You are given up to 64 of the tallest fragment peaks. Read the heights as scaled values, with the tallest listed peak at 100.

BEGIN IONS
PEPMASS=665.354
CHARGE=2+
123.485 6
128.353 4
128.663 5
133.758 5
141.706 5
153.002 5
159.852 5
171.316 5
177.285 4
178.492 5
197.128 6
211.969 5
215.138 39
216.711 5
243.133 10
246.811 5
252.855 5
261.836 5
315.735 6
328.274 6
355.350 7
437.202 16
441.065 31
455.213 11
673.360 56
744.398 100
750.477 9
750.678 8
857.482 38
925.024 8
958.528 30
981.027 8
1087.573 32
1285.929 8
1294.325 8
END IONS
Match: EIETLAAENLAR
How sure: 90%
PTMs: none
Theoretical neutral mass: 1328.6936 Da
Explained intensity: 62%
Backbone bonds with an ion: 5 of 11
Measured neutral mass: 1328.693 Da
Order not fixed by the main ion series: E1-I2, A7-R12
Annotation: 673.360 is y6, 744.398 is y7 +A, 857.482 is y8 +L, 958.528 is y9 +T, 1087.573 is y10 +E, 243.133 is b2 +EI, 455.213 is b4-18, 215.138 is a2

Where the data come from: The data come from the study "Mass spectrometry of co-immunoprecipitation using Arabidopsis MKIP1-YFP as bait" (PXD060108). The sample analysed here came from Arabidopsis thaliana. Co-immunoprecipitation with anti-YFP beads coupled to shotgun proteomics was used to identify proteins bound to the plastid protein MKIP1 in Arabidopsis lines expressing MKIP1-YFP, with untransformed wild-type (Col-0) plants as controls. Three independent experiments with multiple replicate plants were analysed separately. Soluble leaf proteins immunoprecipitated with anti-YFP µMACS beads; TCA precipitation, microwave trypsin digestion, optional Phoenix cleanup; nanoAcquity C18 90-min gradient, Q Exactive DDA top12 HCD; MaxQuant. Sample conditions: strain: Col-0; extract: anti-YFP co-immunoprecipitate. enzyme=trypsin. The instrument used was Q Exactive. Processing: isotope clusters collapsed and converted to charge 1; other peaks left as measured.